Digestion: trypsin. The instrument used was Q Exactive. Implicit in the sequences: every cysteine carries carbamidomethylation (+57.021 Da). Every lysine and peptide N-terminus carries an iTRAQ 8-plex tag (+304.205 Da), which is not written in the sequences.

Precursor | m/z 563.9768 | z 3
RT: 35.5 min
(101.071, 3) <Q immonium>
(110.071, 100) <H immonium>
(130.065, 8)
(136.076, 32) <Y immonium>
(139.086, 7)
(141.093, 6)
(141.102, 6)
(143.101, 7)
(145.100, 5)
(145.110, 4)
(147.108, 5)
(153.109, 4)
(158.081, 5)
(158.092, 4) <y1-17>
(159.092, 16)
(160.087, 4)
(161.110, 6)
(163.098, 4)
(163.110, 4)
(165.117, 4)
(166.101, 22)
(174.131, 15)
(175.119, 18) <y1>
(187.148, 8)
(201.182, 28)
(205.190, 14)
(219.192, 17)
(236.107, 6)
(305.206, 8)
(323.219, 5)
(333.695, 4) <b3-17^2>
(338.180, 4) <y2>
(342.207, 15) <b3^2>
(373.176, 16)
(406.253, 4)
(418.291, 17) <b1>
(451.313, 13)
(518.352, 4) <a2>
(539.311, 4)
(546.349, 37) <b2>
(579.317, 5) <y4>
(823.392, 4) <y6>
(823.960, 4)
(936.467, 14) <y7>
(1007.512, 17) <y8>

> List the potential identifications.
{"LQHALEDQIYR": "almost certain, 99%"}

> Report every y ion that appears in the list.
y1, y2, y4, y6, y7 and y8.